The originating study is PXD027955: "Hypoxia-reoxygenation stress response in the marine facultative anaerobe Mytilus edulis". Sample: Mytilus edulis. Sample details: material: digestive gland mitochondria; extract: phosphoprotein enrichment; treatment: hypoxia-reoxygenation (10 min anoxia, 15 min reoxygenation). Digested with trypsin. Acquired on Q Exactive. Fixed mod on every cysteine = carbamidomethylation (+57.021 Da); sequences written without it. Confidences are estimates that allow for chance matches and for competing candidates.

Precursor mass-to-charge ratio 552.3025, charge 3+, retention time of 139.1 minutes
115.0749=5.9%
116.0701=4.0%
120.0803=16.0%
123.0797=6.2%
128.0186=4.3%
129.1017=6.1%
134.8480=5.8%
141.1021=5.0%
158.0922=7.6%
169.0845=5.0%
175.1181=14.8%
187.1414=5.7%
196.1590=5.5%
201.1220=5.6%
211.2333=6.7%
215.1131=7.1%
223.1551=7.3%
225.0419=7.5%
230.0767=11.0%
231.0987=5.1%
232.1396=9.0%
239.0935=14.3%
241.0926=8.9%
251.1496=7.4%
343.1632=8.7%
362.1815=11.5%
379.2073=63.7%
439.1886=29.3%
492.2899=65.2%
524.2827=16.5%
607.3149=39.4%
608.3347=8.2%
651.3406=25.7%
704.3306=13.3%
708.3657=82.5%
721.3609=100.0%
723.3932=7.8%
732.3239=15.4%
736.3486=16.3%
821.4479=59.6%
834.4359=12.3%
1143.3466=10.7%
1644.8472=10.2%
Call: TAEHLVGLLNDLFGR
Conf.: secure, 99%
Modifications: none | Chemical formula: C74H119N21O22 | Calculated mass: 1653.8839 Da | Share of listed intensity explained: 75% | Bond coverage: 10 of 14 | Source protein: Adenylate cyclase type 9 (MEDL_18127, A0A8S3RER8) | Residues: 337-351 | Organism: Mytilus edulis
What each peak is: 120.0803: immonium F; 158.0922: y(1)-NH3; 175.1181: y(1); 215.1131: y(2)-NH3; 223.1551: internal HL-CO; 230.0767: internal ND; 232.1396: y(2); 251.1496: internal HL; 362.1815: y(3)-NH3; 379.2073: y(3); 439.1886: b(4); 492.2899: y(4); 607.3149: y(5); 651.3406: b(6); 704.3306: y(6)-NH3; 708.3657: b(7); 721.3609: y(6); 821.4479: b(8); 834.4359: y(7)